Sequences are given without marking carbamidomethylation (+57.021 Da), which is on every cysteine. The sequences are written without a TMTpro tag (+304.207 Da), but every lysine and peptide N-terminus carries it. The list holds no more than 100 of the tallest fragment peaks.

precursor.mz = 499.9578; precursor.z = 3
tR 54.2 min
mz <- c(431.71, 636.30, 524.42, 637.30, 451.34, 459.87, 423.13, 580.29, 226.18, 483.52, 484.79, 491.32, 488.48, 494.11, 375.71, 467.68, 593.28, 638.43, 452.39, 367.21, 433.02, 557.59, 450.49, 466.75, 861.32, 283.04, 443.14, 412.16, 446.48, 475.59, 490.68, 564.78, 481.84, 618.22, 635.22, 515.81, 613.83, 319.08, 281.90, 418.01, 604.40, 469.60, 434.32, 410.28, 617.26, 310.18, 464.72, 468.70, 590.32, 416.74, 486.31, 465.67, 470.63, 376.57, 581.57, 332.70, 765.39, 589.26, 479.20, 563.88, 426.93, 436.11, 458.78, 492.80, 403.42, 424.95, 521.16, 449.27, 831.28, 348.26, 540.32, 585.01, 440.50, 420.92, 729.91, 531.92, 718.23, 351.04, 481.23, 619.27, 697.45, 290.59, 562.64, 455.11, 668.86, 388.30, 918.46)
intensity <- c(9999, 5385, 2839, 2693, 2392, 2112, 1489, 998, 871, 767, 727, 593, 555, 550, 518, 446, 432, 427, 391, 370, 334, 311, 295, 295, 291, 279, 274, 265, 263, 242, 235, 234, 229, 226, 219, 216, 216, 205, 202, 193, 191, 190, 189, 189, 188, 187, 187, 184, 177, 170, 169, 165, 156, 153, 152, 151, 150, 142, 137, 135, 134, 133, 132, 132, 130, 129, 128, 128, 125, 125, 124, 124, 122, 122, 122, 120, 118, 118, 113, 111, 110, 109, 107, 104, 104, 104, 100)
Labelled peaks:
m/z 451.34: y1 +K
m/z 226.18: y1++
m/z 580.29: y2 +E
m/z 637.30: y3 +G
m/z 636.30: b3 +MSL
m/z 367.21: b4++ +P
m/z 459.87: b6++ +QG
m/z 524.42: b7++ +E
m/z 431.71: y5++ or b5++
m/z 452.39: y1 13C
m/z 638.43: y3 13C
Sequences that fit:
1) MSLPQGEK: 99%
PTMs: only the fixed ones
Calculated mass: 1496.8518 Da
Precursor error: -0.1 ppm
Intensity explained: 62%
Observed mass: 1496.852 Da
Residues whose order the peaks leave open: M1-L3

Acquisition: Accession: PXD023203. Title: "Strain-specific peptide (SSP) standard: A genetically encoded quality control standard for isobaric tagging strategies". Biological source: Mus musculus. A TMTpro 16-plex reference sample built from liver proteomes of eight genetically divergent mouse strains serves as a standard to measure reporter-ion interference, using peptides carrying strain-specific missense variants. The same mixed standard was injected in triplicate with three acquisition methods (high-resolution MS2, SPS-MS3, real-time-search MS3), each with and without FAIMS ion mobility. Sample conditions: material: liver; mixed channels: liver from 8 mouse strains (129S1/SvImJ, A/J, C57BL/6J, CAST/EiJ, NOD/ShiLtJ, NZO/HlLtJ, PWK/PhJ, WSB/EiJ). The proteins underwent trypsin digestion. MS instrument: Orbitrap Eclipse | fragmentation: CID. Fragment tolerance: 0.5 m/z.